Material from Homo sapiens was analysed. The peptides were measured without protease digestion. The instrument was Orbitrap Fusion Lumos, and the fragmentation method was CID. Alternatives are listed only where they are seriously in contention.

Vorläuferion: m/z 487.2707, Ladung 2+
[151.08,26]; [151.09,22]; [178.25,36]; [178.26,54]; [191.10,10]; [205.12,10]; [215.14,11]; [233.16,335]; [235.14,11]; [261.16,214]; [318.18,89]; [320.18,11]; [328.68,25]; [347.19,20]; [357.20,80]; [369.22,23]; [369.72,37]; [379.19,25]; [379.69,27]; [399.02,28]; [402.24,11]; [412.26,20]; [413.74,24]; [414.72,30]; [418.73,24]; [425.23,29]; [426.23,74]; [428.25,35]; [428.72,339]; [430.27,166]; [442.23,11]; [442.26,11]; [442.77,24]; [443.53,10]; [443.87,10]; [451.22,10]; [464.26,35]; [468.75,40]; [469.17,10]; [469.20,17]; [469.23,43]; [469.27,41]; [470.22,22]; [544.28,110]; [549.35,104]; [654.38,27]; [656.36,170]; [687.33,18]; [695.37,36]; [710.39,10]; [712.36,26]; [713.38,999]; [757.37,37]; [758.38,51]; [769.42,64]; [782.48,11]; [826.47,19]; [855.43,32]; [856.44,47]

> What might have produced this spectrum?
1. FLGPEPKSV (0.99)

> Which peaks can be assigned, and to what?
y2	205.12
a2	233.16
b2	261.16
b3	318.18
y6++	328.68
y7++	357.20
y4-H2O	412.26
y8++	413.74
y4	430.27
internal-EPKS	442.23
b5	544.28
y6	656.36
y7-H2O	695.37
y7	713.38
b7	769.42
y8	826.47